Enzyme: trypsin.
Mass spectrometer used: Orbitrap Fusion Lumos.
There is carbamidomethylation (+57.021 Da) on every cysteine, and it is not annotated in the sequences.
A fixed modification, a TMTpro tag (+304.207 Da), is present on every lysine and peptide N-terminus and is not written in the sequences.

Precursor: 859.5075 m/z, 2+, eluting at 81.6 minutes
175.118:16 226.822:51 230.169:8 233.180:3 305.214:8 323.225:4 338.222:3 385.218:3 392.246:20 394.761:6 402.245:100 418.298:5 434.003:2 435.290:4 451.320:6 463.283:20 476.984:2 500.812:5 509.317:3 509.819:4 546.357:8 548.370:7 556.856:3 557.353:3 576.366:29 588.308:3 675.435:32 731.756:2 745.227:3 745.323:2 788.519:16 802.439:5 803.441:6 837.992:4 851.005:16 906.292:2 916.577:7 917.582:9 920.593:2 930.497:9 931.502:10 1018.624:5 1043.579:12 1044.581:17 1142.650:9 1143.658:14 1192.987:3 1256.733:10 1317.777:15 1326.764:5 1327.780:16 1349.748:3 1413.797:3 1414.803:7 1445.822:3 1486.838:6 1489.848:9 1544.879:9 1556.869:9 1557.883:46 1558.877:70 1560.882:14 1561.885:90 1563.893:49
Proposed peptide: SALVIQTLAN[Deamidated]GAVR [0.99]
Molecular formula: C69[13C]7H133N19[15N]2O23
Calculated monoisotopic mass: 1717.0059 Da
Precursor error: -3.2 ppm
Matched intensity: 36%
Bond coverage: 9 of 13
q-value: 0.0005
Observed mass: 1717.000 Da
Residues whose order the peaks leave open: T7-L8, A9-N10, G11-V13
Assignments: 175.118 [y1 +R] | 402.245 [y4 +GAV] | 588.308 [y6 +AN[Deamidated]] | 802.439 [y8 +TL] | 930.497 [y9 +Q] | 1043.579 [y10 +I] | 1142.650 [y11 +V] | 1326.764 [y13 +AL] | 392.246 [b1 +S] | 463.283 [b2 +A] | 576.366 [b3 +L] | 675.435 [b4 +V] | 788.519 [b5 +I] | 916.577 [b6 +Q] | 385.218 [y4-NH3] | 435.290 [a2] | 548.370 [a3] | 305.214 [tag ion] | 931.502 [y9 isotope]